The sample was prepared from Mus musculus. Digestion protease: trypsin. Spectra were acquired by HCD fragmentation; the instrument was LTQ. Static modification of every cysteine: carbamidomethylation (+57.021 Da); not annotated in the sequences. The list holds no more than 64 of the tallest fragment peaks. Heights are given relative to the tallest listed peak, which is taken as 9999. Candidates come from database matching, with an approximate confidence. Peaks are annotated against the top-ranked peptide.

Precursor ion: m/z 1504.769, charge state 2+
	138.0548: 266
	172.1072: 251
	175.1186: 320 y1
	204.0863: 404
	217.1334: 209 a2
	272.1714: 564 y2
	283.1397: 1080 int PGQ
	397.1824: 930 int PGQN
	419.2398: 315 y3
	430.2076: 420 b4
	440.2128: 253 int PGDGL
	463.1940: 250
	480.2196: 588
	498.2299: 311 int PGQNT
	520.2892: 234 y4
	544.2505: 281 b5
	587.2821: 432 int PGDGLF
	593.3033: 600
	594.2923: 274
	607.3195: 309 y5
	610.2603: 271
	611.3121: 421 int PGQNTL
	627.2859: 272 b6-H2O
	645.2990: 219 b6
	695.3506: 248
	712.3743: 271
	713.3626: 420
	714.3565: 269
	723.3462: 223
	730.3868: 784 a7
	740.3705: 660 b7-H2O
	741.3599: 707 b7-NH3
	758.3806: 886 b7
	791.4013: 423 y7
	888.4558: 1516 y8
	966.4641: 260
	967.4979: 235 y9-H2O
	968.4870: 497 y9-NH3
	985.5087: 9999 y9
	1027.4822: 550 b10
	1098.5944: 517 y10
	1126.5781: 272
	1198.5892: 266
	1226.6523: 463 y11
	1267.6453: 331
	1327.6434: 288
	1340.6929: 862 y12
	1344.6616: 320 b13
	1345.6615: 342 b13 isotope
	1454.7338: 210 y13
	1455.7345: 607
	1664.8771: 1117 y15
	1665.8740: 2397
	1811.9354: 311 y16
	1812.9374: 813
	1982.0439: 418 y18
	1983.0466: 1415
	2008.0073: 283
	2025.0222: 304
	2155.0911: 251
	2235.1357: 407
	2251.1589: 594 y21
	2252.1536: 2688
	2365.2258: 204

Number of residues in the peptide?
A total of 28 residues.

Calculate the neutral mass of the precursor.
A neutral mass of 3007.523 Da follows from (m/z − 1.00728) × 2.

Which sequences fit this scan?
1. FPGQNTLPGDGLFPLNNQLPPPSSTFPR (prob. 99%)